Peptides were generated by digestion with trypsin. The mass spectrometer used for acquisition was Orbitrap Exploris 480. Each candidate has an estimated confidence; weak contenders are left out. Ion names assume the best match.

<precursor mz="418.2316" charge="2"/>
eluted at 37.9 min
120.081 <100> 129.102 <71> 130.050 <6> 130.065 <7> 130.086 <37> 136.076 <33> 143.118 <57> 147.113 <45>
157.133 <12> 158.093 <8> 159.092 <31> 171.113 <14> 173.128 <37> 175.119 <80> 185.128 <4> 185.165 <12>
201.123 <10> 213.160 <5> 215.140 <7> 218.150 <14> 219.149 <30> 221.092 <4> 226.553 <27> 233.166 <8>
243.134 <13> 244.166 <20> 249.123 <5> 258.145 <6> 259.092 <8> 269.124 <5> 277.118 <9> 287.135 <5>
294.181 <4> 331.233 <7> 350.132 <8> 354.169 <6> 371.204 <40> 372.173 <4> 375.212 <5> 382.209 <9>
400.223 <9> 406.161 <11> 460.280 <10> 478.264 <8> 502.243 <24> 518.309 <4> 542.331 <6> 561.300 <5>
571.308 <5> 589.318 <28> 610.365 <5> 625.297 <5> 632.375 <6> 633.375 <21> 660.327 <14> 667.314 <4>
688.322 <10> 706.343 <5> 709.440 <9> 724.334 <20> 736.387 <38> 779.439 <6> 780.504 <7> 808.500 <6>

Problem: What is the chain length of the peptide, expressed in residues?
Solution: Residues: 7.

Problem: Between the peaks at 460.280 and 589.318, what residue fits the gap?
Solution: Here the gap is 129.038, a match for glutamate (E) with its residue mass of 129.043.

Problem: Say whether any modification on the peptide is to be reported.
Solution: No, none to report.

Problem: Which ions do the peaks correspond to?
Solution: 120.081 [imm. F]; 129.102 [y1-H2O]; 130.086 [y1-NH3]; 147.113 [y1]; 201.123 [y2-NH3]; 218.150 [y2]; 219.149 [a2]; 331.233 [y3]; 372.173 [int(EEL)]; 406.161 [int(FEE)]; 460.280 [y4]; 571.308 [y5-H2O]; 589.318 [y5]; 736.387 [y6]

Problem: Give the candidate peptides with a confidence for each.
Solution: VFEELAK (0.99)

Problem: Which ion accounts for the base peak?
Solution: For m/z 120.081, the assignment is imm. F: the immonium ion of phenylalanine.

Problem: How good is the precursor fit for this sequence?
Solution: By calculation the m/z is 418.2316, which means an error of -0.1 ppm.